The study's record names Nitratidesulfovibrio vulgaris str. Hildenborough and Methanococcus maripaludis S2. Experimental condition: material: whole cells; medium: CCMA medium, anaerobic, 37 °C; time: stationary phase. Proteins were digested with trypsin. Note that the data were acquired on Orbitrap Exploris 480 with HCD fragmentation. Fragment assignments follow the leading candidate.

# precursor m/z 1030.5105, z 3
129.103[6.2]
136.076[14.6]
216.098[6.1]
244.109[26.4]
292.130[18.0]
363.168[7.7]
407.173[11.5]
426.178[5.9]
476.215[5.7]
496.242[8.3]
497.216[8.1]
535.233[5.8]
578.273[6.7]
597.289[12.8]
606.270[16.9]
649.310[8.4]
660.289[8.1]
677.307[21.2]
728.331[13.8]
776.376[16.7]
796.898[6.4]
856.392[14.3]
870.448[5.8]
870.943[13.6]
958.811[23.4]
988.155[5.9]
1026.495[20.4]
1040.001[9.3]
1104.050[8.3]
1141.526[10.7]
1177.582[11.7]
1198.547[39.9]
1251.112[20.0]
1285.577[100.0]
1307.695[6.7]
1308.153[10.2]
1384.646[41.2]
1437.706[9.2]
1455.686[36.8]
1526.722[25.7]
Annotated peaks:
796.898 y13²⁺
1040.001 y17²⁺
1104.050 y18²⁺ +K
1177.582 y19²⁺ +F
1251.112 y20²⁺ +F
1437.706 y23²⁺ +PYI
958.811 y23³⁺
216.098 b2 +TN
476.215 b4 +PY
129.103 y1-H2O
136.076 imm(Y)
Peptide candidates:
1. TNPYIFFKEEEVPGGWDRDITEYRK [90%]
PTMs: none
Molecular formula: C142H205N35O43
Theoretical neutral mass: 3088.4931 Da
Mass error: +5.4 ppm
Intensity explained: 19%
Backbone bonds with an ion: 7 of 24
Apparently also in the isolation window: GWYQAAVSGDGIQMTDAYK/2 at m/z 1030.97, with b2 244.109, b3 407.173, y4 496.242, b4 535.233, y5 597.289, b5 606.270, b6 677.307, y6 728.331, b7 776.376, y7 856.392, y9 1026.495, y10 1141.526, y11 1198.547, y12 1285.577, y13 1384.646, y14 1455.686, y15 1526.722